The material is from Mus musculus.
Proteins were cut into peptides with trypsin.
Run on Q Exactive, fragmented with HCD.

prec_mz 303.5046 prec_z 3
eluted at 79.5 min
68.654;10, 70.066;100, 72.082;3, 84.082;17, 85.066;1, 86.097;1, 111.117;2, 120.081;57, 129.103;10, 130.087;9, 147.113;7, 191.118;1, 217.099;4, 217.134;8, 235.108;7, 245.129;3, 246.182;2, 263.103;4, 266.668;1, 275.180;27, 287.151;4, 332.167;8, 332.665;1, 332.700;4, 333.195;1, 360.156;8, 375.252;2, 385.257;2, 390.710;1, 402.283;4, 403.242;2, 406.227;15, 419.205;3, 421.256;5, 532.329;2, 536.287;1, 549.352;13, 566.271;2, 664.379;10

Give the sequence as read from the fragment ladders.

A precursor at m/z 303.5046 with charge 3+ means a neutral mass of 907.492 Da.

y ladder, starting at 19.018 for water plus a proton, read from the C-terminus:
y1 147.113: +128.095 = K
y2 246.182: +99.069 = V
y3 402.283: +156.101 = R
y4 549.352: +147.069 = F
y5 664.379: +115.027 = D
Whole peptide (MH+) minus the last y ion: 244.12 = a gap that could be F + P, or L/I + M

Reading from the N-terminal end, the b series starts at a proton (1.007):
b2 245.129: +244.122 = a gap that could be F + P, or L/I + M
b3 360.156: +115.027 = D

These steps get as far as (244.122 Da)DFRVK, leaving the gaps open.

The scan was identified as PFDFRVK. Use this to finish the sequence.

244.122: PF, 244.121 by calculation
Total: 907.492 Da calculated, 907.492 Da from the precursor.

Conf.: 99%
Explained peaks: P immonium = 70.066; V immonium = 72.082; K-NH3 immonium = 84.082; F immonium = 120.081; y1-H2O = 129.103; y1-NH3 = 130.087; y1 = 147.113; a2 = 217.134; FD-CO internal = 235.108; b2 = 245.129; y2 = 246.182; FD internal = 263.103; y4-NH3++ = 266.668; y4++ = 275.180; b5++ = 332.167; b3 = 360.156; y3-NH3 = 385.257; y3 = 402.283; y6++ = 406.227; DFR internal = 419.205; y4-NH3 = 532.329; y4 = 549.352; FDFR internal = 566.271; y5 = 664.379